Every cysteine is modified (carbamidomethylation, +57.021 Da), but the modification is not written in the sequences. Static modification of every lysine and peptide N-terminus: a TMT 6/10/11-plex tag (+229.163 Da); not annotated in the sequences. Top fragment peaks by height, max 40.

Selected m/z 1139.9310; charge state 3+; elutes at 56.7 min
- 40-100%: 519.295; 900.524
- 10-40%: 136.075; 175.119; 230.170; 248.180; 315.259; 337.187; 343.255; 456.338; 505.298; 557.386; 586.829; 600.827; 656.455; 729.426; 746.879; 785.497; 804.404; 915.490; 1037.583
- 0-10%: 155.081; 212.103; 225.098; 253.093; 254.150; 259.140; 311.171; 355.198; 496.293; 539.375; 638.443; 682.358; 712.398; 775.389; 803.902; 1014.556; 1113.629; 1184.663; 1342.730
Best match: ILTVEDHYYEGGIGEAVSAAVVGEPGVTVTR
How sure: 0.99
Runners-up: none in contention
PTMs: only the fixed ones
Calculated mass: 3416.7667 Da
Share of listed intensity explained: 86%
Protein's organism: Rattus norvegicus
Measured neutral mass: 3416.771 Da
Interpreted peaks: 136.075 -> Y immonium, 155.081 -> internal-PG, 175.119 -> y1, 225.098 -> internal-DH-CO, 230.170 -> cleaved tag, 253.093 -> internal-DH, 254.150 -> internal-PGV, 259.140 -> y2-NH3, 315.259 -> a1, 343.255 -> b1, 355.198 -> internal-PGVT, 456.338 -> b2, 519.295 -> b7^2+, 539.375 -> b3-H2O, 557.386 -> b3, 600.827 -> b8^2+, 638.443 -> b4-H2O, 656.455 -> b4, 682.358 -> b9^2+, 712.398 -> y7-NH3, 729.426 -> y7, 746.879 -> b10^2+, 775.389 -> b11^2+, 785.497 -> b5, 803.902 -> b12^2+, 804.404 -> b12^2+ iso1, 900.524 -> b6, 915.490 -> y9, 1014.556 -> y10, 1037.583 -> b7, 1113.629 -> y11, 1184.663 -> y12, 1342.730 -> y14

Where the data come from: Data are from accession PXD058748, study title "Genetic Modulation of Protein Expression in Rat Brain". The sample was sourced from Rattus norvegicus. Sample conditions: material: whole brain. The digestion used trypsin. Mass spectrometer: Orbitrap Fusion. Fragmentation method: HCD.